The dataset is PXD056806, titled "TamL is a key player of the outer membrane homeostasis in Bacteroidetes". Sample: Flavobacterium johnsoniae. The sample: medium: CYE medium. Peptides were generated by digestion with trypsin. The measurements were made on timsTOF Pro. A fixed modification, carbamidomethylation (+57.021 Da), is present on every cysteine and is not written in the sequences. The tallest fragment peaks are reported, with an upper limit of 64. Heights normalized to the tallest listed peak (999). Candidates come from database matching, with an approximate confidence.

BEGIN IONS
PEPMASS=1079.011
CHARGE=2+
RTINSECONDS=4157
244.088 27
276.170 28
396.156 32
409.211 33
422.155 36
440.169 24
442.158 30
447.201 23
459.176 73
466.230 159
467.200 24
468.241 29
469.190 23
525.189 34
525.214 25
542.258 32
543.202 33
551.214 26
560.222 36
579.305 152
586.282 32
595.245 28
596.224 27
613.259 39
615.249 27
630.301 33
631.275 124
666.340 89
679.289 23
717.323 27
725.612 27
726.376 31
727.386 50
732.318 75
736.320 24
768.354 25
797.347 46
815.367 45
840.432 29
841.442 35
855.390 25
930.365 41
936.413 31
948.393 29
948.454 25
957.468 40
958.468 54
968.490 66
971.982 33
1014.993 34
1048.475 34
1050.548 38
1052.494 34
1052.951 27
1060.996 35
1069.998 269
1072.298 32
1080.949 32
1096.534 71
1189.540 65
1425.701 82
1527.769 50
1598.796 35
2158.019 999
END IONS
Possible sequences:
1. ENSQTATTDIQQNFIGDFK, probability 0.99
Formula: C92H141N25O35
Theoretical neutral mass: 2156.0022 Da
Share of listed intensity explained: 40%
Observed mass: 2156.007 Da
Order taken from the database: E1-N2, S3-Q4, T8-D9, D17-K19
Labelled peaks:
precursor-H2O^2	1069.998
y4	466.230
y5	579.305
b6	631.275
y12	1425.701
b7	732.318
b4	459.176
y9	1096.534
y8	968.490
b11	1189.540
b8-H2O	815.367
b9-H2O	930.365
y17^2	957.468
b6-H2O	613.259
b5	560.222
y3	409.211
b5-NH3	543.202
y6	726.376
b4-NH3	442.158
b9	948.393
y7	840.432
y2-H2O	276.170
y17-H2O^2	948.454